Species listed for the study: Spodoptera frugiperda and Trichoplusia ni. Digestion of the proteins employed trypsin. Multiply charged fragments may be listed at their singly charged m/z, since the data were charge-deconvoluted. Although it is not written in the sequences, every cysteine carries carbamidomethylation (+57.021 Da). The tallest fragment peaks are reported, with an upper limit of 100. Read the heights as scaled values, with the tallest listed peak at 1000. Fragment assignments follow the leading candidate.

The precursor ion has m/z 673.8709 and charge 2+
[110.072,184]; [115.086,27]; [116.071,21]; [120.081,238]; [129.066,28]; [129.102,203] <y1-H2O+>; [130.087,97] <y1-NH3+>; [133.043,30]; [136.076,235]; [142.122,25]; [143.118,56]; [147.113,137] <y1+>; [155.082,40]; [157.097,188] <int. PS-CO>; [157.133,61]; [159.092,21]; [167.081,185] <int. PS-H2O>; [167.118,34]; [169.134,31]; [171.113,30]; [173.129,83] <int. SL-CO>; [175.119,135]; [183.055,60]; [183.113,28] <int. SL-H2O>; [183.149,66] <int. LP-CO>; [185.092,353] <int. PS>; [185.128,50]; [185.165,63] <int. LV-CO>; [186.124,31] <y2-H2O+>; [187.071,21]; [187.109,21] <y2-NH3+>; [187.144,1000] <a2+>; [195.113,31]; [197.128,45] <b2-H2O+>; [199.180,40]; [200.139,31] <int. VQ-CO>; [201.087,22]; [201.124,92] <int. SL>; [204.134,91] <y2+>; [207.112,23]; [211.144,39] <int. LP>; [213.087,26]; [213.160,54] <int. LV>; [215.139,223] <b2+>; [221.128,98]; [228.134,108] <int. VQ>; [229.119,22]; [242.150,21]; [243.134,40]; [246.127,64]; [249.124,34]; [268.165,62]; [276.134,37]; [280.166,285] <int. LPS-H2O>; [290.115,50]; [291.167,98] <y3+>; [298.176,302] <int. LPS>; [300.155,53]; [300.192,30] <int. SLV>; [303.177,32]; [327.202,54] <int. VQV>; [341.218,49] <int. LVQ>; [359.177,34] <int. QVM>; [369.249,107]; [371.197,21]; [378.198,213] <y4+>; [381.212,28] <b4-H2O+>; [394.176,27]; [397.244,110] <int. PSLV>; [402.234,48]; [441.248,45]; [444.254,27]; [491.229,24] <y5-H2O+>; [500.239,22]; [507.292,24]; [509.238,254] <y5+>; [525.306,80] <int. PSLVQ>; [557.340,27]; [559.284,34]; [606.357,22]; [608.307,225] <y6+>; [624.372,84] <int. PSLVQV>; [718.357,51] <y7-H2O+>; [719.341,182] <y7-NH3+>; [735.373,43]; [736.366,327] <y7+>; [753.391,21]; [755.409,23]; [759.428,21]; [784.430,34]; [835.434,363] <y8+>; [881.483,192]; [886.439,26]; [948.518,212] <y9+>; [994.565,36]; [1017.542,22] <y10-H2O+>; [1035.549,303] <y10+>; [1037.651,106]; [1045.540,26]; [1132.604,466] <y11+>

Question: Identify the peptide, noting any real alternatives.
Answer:
  TLPSLVQVMSSGK, probability 99%

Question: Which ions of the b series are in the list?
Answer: b2.

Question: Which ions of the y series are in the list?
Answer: y1, y2, y3, y4, y5, y6, y7, y8, y9, y10 and y11.